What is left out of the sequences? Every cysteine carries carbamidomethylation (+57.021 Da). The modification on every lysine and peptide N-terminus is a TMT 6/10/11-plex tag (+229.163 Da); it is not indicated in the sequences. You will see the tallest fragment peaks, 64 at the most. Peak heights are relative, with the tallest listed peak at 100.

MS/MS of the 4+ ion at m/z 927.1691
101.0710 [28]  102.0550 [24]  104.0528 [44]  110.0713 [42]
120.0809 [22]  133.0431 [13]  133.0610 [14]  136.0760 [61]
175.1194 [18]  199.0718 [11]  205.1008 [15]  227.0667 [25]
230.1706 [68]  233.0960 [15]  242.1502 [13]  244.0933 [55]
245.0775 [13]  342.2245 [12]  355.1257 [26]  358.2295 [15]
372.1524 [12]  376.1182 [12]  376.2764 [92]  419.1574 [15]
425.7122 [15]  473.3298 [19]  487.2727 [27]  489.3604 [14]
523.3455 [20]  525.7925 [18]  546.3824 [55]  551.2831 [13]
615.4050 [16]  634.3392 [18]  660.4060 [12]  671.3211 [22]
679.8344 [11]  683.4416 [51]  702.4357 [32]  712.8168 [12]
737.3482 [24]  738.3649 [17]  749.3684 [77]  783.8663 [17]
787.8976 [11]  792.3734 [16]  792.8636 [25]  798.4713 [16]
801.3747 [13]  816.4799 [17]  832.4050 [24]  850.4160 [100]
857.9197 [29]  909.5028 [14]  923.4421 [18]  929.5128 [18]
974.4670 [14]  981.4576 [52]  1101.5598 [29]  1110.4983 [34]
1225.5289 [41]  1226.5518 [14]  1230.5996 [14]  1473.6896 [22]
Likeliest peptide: QEFDTMEDQAGDYTMLQDQEGDMDHGLK
Confidence in the match: 0.99
Explained intensity: 80%; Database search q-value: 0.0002; Observed mass: 3704.647 Da; Order taken from the database: Q9-T14, G21-D22
Peak assignments:
101.0710,immonium Q
102.0550,immonium E
104.0528,immonium M
110.0713,immonium H
120.0809,immonium F
136.0760,immonium Y
205.1008,int. TM-CO
227.0667,int. ED-H2O
230.1706,cleaved tag
233.0960,int. TM
242.1502,int. LQ
244.0933,int. DQ
245.0775,int. ED
342.2245,y4^2
358.2295,b1
372.1524,int. QDQ
376.1182,int. MED
376.2764,y1
487.2727,b2
489.3604,y2
546.3824,y3
551.2831,y8^2
634.3392,b3
671.3211,y10-NH3^2
679.8344,y10^2
683.4416,y4
737.3482,y11^2
749.3684,b4
792.3734,y12-H2O^2
792.8636,y12-NH3^2
798.4713,y5
801.3747,y12^2
832.4050,b5-H2O
850.4160,b5
857.9197,y13^2
923.4421,y14^2
929.5128,y6
981.4576,b6
1101.5598,y8
1110.4983,b7
1225.5289,b8
1230.5996,y9
1473.6896,y11

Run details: Origin (species): Rattus norvegicus. Experimental condition: strain: INS-1E; material: cell lysate; medium: Krebs-Ringer bicarbonate HEPES buffer; extract: TiO2 phosphopeptide-enriched; multiplexed conditions: high glucose 16.7 mM and low glucose 2.5 mM at 5, 30 and 60 min. The peptides come from proteins digested with trypsin. MS instrument: LTQ Orbitrap Elite.